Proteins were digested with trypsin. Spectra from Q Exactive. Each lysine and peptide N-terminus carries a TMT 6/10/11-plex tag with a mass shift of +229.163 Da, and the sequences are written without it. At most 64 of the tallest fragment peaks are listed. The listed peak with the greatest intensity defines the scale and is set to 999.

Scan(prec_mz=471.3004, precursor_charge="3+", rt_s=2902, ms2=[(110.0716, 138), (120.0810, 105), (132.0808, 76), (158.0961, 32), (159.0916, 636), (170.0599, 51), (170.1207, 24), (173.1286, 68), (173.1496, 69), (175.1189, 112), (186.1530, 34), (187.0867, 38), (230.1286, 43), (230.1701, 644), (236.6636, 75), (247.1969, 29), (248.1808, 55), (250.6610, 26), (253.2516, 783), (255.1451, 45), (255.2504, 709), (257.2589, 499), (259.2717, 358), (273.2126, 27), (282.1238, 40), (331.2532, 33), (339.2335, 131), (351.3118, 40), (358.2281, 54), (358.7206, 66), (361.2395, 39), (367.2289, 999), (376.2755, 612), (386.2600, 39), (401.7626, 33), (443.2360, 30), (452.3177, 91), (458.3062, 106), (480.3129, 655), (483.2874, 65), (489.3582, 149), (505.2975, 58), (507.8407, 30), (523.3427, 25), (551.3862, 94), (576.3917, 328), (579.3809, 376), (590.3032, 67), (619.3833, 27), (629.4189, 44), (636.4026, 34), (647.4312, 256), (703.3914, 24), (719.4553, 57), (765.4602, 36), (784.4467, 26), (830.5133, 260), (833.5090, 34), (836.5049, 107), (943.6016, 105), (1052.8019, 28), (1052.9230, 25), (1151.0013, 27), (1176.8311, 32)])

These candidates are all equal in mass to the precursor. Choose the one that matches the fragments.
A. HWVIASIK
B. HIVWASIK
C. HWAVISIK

Candidate B, HIVWASIK.

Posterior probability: 99%
Labelled peaks: H immonium = 110.0716; W immonium = 159.0916; tag ion = 230.1701; a1 = 339.2335; b1 = 367.2289; y1 = 376.2755; a2 = 452.3177; b2 = 480.3129; y2 = 489.3582; a3 = 551.3862; y3 = 576.3917; b3 = 579.3809; y4-H2O = 629.4189; y4 = 647.4312; b4 = 765.4602; y5 = 833.5090; b5 = 836.5049